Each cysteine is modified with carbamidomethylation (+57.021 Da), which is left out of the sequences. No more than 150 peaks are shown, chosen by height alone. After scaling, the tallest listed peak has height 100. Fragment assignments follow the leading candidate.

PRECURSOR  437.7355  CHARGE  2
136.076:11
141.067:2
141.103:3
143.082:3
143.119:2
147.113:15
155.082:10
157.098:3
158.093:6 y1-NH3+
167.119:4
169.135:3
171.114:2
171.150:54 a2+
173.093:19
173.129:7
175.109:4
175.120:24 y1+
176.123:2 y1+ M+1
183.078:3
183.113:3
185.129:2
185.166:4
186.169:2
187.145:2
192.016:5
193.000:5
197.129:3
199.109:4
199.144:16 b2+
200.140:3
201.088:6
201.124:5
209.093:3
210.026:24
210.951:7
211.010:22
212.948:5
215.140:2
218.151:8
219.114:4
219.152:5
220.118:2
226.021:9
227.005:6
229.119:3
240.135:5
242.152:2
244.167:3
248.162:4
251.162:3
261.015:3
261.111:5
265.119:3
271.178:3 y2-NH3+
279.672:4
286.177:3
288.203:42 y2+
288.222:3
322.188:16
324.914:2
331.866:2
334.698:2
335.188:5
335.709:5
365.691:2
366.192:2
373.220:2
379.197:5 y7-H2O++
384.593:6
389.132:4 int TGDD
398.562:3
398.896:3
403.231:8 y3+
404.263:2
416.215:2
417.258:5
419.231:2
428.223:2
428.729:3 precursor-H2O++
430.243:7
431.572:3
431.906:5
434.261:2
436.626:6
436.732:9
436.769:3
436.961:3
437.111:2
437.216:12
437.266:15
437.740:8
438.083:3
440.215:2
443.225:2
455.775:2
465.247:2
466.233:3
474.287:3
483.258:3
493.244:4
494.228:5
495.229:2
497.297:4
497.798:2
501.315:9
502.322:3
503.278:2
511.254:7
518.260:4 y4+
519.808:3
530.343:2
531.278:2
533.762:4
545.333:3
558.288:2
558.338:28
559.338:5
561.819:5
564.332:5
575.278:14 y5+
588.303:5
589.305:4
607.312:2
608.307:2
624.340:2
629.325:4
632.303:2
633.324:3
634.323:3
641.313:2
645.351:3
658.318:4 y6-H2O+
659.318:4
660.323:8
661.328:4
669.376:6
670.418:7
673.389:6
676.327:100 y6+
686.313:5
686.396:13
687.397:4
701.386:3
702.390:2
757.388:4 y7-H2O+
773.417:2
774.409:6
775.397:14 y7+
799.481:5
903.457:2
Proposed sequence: VVTGDDIR (confidence 99%)
Mods: none | Monoisotopic mass: 873.4556 Da | Intensity explained: 33% | Organism: Chlamydomonas reinhardtii | Neutral mass: 873.456 Da | Residues whose order the peaks leave open: none

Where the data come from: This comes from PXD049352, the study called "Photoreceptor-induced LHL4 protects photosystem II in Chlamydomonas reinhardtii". This sample is of Chlamydomonas reinhardtii origin. The proteins had been digested by trypsin. The mass spectrometer was Orbitrap Exploris 480.